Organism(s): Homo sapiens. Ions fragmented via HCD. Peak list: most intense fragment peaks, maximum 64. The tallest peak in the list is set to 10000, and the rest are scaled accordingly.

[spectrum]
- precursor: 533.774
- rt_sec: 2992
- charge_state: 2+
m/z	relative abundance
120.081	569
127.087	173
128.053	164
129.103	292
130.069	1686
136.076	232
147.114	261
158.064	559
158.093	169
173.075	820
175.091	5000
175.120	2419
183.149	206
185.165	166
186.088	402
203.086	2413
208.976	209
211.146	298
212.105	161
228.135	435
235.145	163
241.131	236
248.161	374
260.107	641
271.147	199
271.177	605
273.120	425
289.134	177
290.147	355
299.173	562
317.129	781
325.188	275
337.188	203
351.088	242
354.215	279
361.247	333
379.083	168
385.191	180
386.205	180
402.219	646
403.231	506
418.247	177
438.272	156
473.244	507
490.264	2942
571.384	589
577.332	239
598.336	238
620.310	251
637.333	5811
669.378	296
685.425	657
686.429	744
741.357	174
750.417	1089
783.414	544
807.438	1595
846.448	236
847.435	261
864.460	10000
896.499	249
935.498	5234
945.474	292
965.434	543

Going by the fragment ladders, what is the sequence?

Precursor at m/z 533.774 and 2+, hence neutral mass 1065.533 Da.

For the y series, read from the C-terminus and start from water plus a proton (19.018):
y1 175.120: +156.102 = R
y2 290.147: +115.027 = D
y3 403.231: +113.084 = L/I
y4 490.264: +87.033 = S
y5 637.333: +147.069 = F
y6 750.417: +113.084 = L/I
y7 807.438: +57.021 = G
y8 864.460: +57.022 = G
y9 935.498: +71.038 = A
Step from the last y ion to MH+: 131.04 = M

In the b series, reading runs from the N-terminus and begins at a proton (1.007):
b2 203.086: +202.079 = a gap consistent with A + M, or D + S, or T + T
b3 260.107: +57.021 = G
b4 317.129: +57.022 = G

Peptide match MAGGLFSIDR; calc. mass 1065.528 Da. The mass differences alone cannot distinguish L from I.

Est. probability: 99%
Annotated peaks:
175.12  y1
290.15  y2
403.23  y3
490.26  y4
637.33  y5
750.42  y6
807.44  y7
864.46  y8
935.50  y9
203.09  b2
260.11  b3
317.13  b4
158.09  y1-NH3
273.12  y2-NH3
386.21  y3-NH3
620.31  y5-NH3
846.45  y8-H2O
847.44  y8-NH3
175.09  a2
289.13  a4
186.09  internal AGG
228.14  internal GGL
299.17  internal AGGL
120.08  F immonium